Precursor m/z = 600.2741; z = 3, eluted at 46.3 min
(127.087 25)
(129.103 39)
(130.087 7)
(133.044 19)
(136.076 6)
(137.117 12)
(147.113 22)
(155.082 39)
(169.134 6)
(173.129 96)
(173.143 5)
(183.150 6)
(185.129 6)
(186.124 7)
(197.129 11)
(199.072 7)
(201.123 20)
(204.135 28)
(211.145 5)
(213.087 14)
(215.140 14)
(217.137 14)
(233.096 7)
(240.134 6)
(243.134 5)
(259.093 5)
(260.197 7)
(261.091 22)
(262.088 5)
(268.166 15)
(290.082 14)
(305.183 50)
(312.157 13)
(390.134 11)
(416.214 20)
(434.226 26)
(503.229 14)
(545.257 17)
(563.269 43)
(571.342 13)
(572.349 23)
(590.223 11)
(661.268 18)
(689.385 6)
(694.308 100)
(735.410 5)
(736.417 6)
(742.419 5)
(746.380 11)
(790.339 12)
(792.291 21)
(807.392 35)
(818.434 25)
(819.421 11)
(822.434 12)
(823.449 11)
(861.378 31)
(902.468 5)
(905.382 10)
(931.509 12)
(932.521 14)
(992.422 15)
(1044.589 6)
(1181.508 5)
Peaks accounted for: 129.103 y1-H2O | 130.087 y1-NH3 | 133.044 imm(C(cam)) | 147.113 y1 | 173.129 a2 | 186.124 y2-H2O | 201.123 b2 | 204.135 y2 | 233.096 int. ME-CO | 259.093 int. EE | 261.091 int. ME | 262.088 int. C(cam)E-CO | 290.082 int. C(cam)E | 305.183 y3 | 390.134 int. MEE | 416.214 y4-H2O | 434.226 y4 | 545.257 y5-H2O | 563.269 y5 | 694.308 y6 | 790.339 b7 | 807.392 y7 | 861.378 b8 | 992.422 b9 | 1181.508 y11
ID: SLC(cam)EKGDAMIMEETGK (confidence 0.99)
Formula: C72H123N19O28S3
Calculated mass: 1797.7947 Da
Precursor error: +3.2 ppm
Intensity explained: 59%
Protein's organism: Homo sapiens
Measured neutral mass: 1797.800 Da
Order not shown by the fragments: S1-L2, C3-K5, G6-D7

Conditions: This one is from Homo sapiens. Experimental condition: material: cultured colon cancer cells; method: Q Exactive LC-MS/MS. Precursors were fragmented using HCD.